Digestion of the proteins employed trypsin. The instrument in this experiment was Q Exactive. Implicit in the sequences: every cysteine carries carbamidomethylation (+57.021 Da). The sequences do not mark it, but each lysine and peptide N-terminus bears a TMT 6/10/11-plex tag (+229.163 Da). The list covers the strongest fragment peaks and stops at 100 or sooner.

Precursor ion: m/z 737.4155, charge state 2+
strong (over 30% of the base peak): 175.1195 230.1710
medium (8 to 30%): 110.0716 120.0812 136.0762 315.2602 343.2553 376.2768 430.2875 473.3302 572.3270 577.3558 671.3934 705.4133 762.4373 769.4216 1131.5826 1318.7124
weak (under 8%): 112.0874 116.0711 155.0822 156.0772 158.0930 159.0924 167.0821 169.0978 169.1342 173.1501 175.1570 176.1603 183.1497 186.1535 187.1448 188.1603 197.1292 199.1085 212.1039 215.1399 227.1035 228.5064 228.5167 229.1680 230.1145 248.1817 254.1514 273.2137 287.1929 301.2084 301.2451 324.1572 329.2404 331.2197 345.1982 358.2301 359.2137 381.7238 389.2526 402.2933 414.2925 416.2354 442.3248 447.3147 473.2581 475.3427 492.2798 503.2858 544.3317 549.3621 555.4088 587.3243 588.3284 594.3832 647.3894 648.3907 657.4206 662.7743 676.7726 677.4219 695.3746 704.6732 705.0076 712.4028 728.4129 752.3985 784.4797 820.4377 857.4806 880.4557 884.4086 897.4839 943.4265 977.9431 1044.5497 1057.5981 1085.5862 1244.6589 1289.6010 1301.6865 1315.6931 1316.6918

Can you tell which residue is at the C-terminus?
R (arginine).

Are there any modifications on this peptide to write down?
None.

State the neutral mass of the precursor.
That works out to 1472.816 Da: (m/z − 1.00728) × 2.

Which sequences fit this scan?
LSFQGPPETLR 0.99

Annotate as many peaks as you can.
Imm-R-NH3 (112.09), Imm-F (120.08), y1-NH3 (158.09), y1 (175.12), intact tag (230.17), a1 (315.26), int(PPE) (324.16), b1 (343.26), y3 (389.25), a2 (402.29), b2 (430.29), a3 (549.36), b3 (577.36), a4 (677.42), y6-NH3 (695.37), b4 (705.41), y6 (712.40), prec-H2O++ (728.41), y7-NH3 (752.40), b5 (762.44), y7 (769.42), y8-NH3 (880.46), y8 (897.48), y9 (1044.55), a8 (1057.60), b8 (1085.59), y10 (1131.58)

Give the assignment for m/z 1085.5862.
The peak at m/z 1085.5862 comes from b8, that is, the first 8 residues (LSFQGPPE), charge 1+.

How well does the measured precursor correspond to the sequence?
The computed m/z is 737.4168; the error is therefore -1.7 ppm.